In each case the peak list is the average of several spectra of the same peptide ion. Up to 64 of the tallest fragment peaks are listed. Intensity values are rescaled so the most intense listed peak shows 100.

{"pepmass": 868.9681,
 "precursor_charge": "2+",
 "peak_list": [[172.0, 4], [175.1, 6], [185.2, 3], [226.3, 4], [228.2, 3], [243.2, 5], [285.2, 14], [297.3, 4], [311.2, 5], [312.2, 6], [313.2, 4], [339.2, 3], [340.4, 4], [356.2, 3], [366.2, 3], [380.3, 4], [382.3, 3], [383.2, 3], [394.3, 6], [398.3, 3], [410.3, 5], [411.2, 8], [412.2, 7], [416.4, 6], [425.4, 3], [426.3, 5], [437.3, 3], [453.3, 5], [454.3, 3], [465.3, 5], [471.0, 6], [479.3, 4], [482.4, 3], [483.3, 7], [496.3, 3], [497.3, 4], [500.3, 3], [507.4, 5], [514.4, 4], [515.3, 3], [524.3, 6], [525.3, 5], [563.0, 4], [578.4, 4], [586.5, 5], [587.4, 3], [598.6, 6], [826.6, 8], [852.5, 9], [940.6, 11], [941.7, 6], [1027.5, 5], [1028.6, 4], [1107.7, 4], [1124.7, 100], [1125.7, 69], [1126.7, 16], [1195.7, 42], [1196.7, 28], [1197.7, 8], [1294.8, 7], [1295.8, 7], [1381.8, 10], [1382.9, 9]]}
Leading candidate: INGASVAPSPQEAVLQR
Confidence: 0.99
Modifications: none
Theoretical neutral mass: 1735.9217 Da
Intensity explained: 66%
Peak labels:
mz,ion
175.1,y1
228.2,b2
285.2,b3
339.2,b4-NH3
356.2,b4
398.3,y3-H2O
416.4,y3
425.4,b5-H2O
426.3,b5-NH3
471.0,y8++
497.3,y4-H2O
524.3,b6-H2O
563.0,y10++
586.5,y5
826.6,y7-NH3
940.6,y8
941.7,y8 M+1
1107.7,y10-NH3
1124.7,y10
1125.7,y10 M+1
1195.7,y11
1196.7,y11 M+1
1294.8,y12
1295.8,y12 M+1
1381.8,y13
1382.9,y13 M+1

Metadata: The sample originates from Zea mays. Peptide fragmentation: HCD. Fragment tolerance: 0.5 m/z.